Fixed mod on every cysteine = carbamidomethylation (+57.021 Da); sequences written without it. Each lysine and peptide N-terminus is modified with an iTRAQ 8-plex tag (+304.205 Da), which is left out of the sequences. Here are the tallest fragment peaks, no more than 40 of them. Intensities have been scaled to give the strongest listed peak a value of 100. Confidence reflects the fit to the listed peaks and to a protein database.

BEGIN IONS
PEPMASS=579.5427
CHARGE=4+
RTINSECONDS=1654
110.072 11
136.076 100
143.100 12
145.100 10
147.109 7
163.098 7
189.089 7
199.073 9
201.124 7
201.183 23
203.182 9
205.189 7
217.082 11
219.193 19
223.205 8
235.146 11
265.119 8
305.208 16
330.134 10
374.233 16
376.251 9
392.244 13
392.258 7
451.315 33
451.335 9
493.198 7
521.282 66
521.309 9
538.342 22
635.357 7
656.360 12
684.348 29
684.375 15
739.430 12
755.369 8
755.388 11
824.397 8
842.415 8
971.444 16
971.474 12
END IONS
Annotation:
ion	m/z
y1+ +K	451.315
y2+ +S	538.342
y4+ +SN	739.430
b1+ +S	392.244
b2+ +E	521.282
b3+ +Y	684.348
b4+ +A	755.388
b5+ +S	842.415
b6+ +E	971.474
y3-NH3+	635.357
b5-H2O+	824.397
a3+	656.360
int LS	201.124
int SE	217.082
imm. Y	136.076
Candidate: SEYASEYVDDLSNSK (prob. 0.99)
PTMs: only the fixed ones
Chemical formula: C86[13C]14H155N23[15N]2O37
Error: -0.4 ppm
Intensity explained: 56%

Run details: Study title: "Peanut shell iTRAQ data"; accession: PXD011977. Source organism: Arachis hypogaea. Conditions of this sample: run type: fraction series; material: shell; extract: high-pH reversed-phase peptide fraction; itraq channels: mixed treatment conditions. The sample was digested using trypsin. The spectra were recorded on TripleTOF 5600.